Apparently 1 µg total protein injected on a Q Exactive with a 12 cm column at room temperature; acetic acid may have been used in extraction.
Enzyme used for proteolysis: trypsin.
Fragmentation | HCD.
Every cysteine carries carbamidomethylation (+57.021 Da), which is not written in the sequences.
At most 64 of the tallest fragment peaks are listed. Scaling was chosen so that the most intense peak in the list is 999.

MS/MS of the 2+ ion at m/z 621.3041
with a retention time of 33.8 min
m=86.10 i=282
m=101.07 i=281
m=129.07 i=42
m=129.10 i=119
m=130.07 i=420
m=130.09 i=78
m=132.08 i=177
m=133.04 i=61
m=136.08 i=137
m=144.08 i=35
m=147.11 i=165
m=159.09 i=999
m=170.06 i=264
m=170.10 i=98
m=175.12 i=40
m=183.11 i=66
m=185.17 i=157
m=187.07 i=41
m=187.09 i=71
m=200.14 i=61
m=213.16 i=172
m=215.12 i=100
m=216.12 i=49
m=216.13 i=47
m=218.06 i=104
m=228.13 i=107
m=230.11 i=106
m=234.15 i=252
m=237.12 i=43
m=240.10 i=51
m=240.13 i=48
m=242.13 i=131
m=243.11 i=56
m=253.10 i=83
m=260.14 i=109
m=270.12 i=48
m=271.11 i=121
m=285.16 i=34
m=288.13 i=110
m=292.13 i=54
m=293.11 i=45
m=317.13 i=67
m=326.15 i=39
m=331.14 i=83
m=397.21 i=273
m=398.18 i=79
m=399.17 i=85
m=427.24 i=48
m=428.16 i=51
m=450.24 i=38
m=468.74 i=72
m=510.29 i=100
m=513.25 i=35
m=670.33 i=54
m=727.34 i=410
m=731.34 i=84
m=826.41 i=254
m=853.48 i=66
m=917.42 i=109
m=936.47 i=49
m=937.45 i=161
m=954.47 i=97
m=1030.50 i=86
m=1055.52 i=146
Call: WTQVGCIYSK, 0.99
Chemical formula: C56H84N14O16S
Calculated monoisotopic mass: 1240.5910 Da
Bond coverage: 9 of 9
Neutral mass: 1240.594 Da
Residues whose order the peaks leave open: none
Peak annotations:
y1: 147.11
y2: 234.15
y3: 397.21
y4: 510.29
y5: 670.33
y6: 727.34
y7: 826.41
y8: 954.47
y9: 1055.52
b2: 288.13
y1-18: 129.10
y1-17: 130.09
y2-18: 216.13
y8-17: 937.45
y8-18^2: 468.74
b2-18: 270.12
b3-18: 398.18
b3-17: 399.17
a2: 260.14
internal QV-28: 200.14
internal GC: 218.06
internal QV: 228.13
internal TQ: 230.11
internal QVG: 285.16
internal VGC: 317.13
internal GCI: 331.14
immonium L/I: 86.10
immonium Q: 101.07
immonium C(cam): 133.04
immonium Y: 136.08
immonium W: 159.09